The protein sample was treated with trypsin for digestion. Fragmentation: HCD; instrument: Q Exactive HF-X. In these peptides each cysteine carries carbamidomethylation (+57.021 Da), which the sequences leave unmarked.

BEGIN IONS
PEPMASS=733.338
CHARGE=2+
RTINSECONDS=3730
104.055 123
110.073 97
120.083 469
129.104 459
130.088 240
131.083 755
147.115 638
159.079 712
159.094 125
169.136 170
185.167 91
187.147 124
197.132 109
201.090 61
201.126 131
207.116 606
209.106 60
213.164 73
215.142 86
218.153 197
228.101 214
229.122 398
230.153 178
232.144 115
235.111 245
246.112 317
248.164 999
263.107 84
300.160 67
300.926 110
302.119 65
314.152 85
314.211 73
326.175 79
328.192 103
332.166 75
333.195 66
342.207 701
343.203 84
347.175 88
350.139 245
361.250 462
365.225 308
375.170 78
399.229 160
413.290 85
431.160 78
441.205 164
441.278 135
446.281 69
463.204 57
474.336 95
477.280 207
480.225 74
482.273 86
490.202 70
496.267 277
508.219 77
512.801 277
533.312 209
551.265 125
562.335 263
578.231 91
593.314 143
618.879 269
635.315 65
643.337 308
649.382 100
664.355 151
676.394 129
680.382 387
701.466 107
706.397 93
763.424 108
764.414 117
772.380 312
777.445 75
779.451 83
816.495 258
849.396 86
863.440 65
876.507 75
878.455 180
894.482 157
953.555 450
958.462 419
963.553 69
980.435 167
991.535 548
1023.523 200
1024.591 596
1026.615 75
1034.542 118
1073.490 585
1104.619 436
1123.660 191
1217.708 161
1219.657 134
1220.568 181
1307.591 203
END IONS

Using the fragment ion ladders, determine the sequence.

Precursor record: m/z 733.338 | charge 2+ | neutral mass 1464.661 Da.

y fragments, read from the C-terminus, starting with one water and one proton (19.018):
y1 147.115: +128.097 = K
y2 218.153: +71.038 = A
y3 365.225: +147.072 = F
y4 496.267: +131.042 = M
y5 643.337: +147.070 = F
y6 772.380: +129.043 = E
y7 958.462: +186.082 = W
y8 1073.490: +115.028 = D
y9 1220.568: +147.078 = F
y10 1307.591: +87.023 = S
From: last y ion; to: whole peptide (MH+); difference: 158.08 = possibly A + S, or G + T

Series: b; read from: N-terminus; start: a proton (1.007):
b2 159.079: +158.072 = possibly A + S, or G + T
b3 246.112: +87.033 = S

Partial sequence: [gap 158.072]SFDWEFMFAK.

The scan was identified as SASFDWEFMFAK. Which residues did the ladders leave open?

158.072 = SA (calculated 158.069)
Whole peptide: calculated 1464.638 Da, measured 1464.661.

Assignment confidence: 99%
Ions assigned:
imm(M)	104.06
imm(F)	120.08
y1-H2O	129.10
y1-NH3	130.09
a2	131.08
y1	147.12
b2	159.08
imm(W)	159.09
y2-NH3	201.13
y2	218.15
b3-H2O	228.10
b3	246.11
int(SFD)	350.14
y3	365.23
b4-H2O	375.17
int(DWE)	431.16
int(WEF)	463.20
b5-H2O	490.20
y4	496.27
int(FDWE)	578.23
y5	643.34
y6	772.38
y7	958.46
y8	1073.49
y9	1220.57
y10	1307.59